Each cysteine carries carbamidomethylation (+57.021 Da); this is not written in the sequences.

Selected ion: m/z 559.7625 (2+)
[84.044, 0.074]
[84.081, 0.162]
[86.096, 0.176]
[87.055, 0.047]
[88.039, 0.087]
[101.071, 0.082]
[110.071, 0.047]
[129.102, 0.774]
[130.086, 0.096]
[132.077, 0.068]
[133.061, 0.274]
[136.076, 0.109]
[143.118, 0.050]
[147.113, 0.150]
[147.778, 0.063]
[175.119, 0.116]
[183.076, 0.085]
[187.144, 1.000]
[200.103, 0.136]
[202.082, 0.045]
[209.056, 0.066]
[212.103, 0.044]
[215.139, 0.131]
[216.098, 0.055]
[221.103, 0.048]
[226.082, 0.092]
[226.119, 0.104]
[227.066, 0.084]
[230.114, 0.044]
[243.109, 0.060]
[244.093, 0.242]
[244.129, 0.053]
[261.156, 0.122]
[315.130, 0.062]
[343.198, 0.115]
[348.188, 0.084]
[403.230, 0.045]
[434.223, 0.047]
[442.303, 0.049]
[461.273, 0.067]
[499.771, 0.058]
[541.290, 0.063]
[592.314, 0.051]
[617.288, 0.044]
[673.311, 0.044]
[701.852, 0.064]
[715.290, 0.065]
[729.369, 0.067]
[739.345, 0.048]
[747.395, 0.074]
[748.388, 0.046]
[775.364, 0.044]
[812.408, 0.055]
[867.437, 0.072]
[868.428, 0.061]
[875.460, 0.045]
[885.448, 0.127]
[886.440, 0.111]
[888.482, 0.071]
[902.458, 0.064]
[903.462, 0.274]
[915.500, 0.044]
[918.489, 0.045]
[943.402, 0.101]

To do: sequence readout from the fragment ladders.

The precursor sits at m/z 559.7625 with charge 2+, so the neutral mass is 1117.510 Da.

The y-ion series, read from the C-terminus, with a start of 19.018 (water plus a proton):
y1 147.113: +128.095 = K
y2 261.156: +114.043 = N
y3 348.188: +87.032 = S
y4 461.273: +113.085 = L/I
y5 592.314: +131.041 = M
y6 729.369: +137.055 = H
Taking the last y ion from MH+ leaves 389.15 = an open gap

These singly charged ions give only part of the sequence: {389.15}HMLSNK. L is written for L/I.

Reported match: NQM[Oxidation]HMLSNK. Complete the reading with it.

NQM[Oxidation] accounts for the 389.15 gap (calc. 389.137).
Total: 1117.501 Da calculated, 1117.510 Da from the precursor.

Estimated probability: 0.90
Annotated peaks:
84.044	imm Q-NH3
84.081	imm K-NH3
86.096	imm L/I
87.055	a1
101.071	imm Q
110.071	imm H
129.102	y1-H2O
130.086	y1-NH3
147.113	y1
226.082	b2-NH3
243.109	b2
244.129	y2-NH3
261.156	y2
348.188	y3
461.273	y4
592.314	y5
729.369	y6
812.408	y7-CH4SO